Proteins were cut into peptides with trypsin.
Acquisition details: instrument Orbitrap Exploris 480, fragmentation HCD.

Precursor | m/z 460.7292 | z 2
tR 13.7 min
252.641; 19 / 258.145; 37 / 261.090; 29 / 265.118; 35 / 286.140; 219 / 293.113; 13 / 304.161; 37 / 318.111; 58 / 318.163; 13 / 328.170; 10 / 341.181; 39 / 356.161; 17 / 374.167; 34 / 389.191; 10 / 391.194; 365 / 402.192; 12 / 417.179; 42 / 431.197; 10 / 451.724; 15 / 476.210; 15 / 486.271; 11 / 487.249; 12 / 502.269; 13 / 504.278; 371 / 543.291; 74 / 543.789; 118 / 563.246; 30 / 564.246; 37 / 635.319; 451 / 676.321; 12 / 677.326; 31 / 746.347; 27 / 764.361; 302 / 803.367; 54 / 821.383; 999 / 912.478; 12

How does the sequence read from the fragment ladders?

For precursor m/z 460.7292 and charge 2+: neutral mass 919.444 Da.

y series, reading in from the C-terminus, initial value water plus a proton (19.018):
y2 304.161: +285.143 = maybe E + R, or V + W; order not shown
y3 391.194: +87.033 = S
y4 504.278: +113.084 = L/I
y5 635.319: +131.041 = M
y6 764.361: +129.042 = E
y7 821.383: +57.022 = G
Intact peptide (MH+) less the final y ion: 99.07 = V

b ladder, starting at 1.007 for a proton, read from the N-terminus:
b 286.140: +285.133 = maybe E + R, or V + W; order not shown
b 417.179: +131.039 = M

Together the steps give VGEMLS[285.143 Da], with each open stretch written as its mass. Any L could be I.

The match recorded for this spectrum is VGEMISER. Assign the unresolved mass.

- ER: calculated 285.144, observed 285.143
Its calculated mass is 919.443 Da, and the precursor gives 919.444.

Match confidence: 99%
Explained peaks:
- y4++, 252.641
- a3, 258.145
- int(EM), 261.090
- b3, 286.140
- y2, 304.161
- int(GEM), 318.111
- y5++, 318.163
- y3-NH3, 374.167
- y3, 391.194
- y7-H2O++, 402.192
- b4, 417.179
- int(GEMI), 431.197
- precursor-H2O++, 451.724
- y4-H2O, 486.271
- y4-NH3, 487.249
- y4, 504.278
- y5, 635.319
- y6, 764.361
- y7-H2O, 803.367
- y7, 821.383